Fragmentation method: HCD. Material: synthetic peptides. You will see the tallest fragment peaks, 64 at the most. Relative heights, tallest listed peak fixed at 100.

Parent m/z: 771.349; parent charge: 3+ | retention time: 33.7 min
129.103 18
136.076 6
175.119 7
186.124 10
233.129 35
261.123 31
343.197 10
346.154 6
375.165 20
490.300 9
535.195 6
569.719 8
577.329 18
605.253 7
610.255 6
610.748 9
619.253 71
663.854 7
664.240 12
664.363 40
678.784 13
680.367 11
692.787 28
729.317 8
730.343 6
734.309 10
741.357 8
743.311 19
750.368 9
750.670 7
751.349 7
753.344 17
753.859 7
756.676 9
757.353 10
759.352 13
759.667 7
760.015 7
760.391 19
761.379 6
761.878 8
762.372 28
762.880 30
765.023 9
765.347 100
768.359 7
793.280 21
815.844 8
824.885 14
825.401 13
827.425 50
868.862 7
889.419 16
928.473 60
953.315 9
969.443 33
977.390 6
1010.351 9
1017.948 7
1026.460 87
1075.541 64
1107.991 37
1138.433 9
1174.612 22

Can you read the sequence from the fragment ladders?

For precursor m/z 771.349 and charge 3+: neutral mass 2311.025 Da.

Here is the y series, read from the C-terminus and starting from water plus a proton (19.018):
y1 175.119: +156.101 = R
y? 490.300: +315.181 = an unresolved gap
y? 577.329: +87.029 = S
y? 664.363: +87.034 = S
y? 827.425: +163.062 = Y
y? 928.473: +101.048 = T
y? 1075.541: +147.068 = F
y? 1174.612: +99.071 = V
How far from the last y ion to MH+? 1137.42 = an unresolved gap

b ions: N-terminus first, starting mass one proton (1.007):
b2 261.123: +260.116 = tentatively L/I + M(+15.99), or P + Y, order unknown
b3 375.165: +114.042 = N
b4 535.195: +160.030 = C(+57.02)
b5 664.240: +129.045 = E
b6 793.280: +129.040 = E
b7 953.315: +160.035 = C(+57.02)
b9 1138.433: +185.118 = tentatively G + K, order unknown

The steps fix [gap 260.116]NC[Carbamidomethyl]EEC[Carbamidomethyl][gap 185.118]VFTYSS[gap 315.181]R, where a mass stands for residues that they leave open.

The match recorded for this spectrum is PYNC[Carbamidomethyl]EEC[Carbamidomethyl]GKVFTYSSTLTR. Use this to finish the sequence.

PY weighs 260.116, for the gap of 260.116.
GK weighs 185.116, for the gap of 185.118.
TLT weighs 315.179, for the gap of 315.181.
Peptide mass: 2311.025 Da (calculated).

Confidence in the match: 0.99
Peaks accounted for:
mz,ion
175.119,y1+
490.300,y4+
577.329,y5+
664.363,y6+
827.425,y7+
928.473,y8+
1075.541,y9+
1174.612,y10+
680.367,y12++
760.391,y13++
889.419,y15++
969.443,y16++
1026.460,y17++
1107.991,y18++
261.123,b2+
375.165,b3+
535.195,b4+
664.240,b5+
793.280,b6+
953.315,b7+
1138.433,b9+
569.719,b9++
619.253,b10++
692.787,b11++
743.311,b12++
186.124,y3-H2O++
1017.948,y17-NH3++
734.309,b12-H2O++
815.844,b13-H2O++
233.129,a2+
765.347,prec-H2O+++
346.154,internal-C[Carbamidomethyl]GK
136.076,imm(Y)